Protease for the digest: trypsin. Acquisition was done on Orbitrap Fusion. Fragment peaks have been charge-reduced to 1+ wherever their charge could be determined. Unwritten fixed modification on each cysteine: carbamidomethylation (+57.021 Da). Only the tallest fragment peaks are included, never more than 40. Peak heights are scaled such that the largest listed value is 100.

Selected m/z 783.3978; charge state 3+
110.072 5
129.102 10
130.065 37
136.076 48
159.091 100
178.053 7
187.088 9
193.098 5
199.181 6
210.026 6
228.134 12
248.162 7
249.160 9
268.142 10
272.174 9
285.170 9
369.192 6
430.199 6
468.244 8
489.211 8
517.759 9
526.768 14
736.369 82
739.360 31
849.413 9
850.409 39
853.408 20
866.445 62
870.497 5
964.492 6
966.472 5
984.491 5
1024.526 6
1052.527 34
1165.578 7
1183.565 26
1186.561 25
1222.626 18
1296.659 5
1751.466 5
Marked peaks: 159.091 imm W; 736.369 y7; 866.445 b8; 136.076 imm Y; 850.409 y8; 1052.527 b9; 1183.565 y11; 1222.626 b11; 526.768 b9 2+; 228.134 int. IN; 129.102 y1-H2O; 268.142 b2-NH3; 285.170 b2; 517.759 b9-H2O 2+; 849.413 b8-NH3; 468.244 y4; 489.211 int. PGNGY; 248.162 y2; 1165.578 y11-H2O; 1024.526 a9; 1296.659 y12
Best candidate: QRPGQGLEWIGYINPGNGYTK
Conf.: highly likely, 90%
PTMs: none; Chemical formula: C106H158N30O31; Theoretical neutral mass: 2347.1709 Da; Mass error: +0.3 ppm; Bond coverage: 9 of 20; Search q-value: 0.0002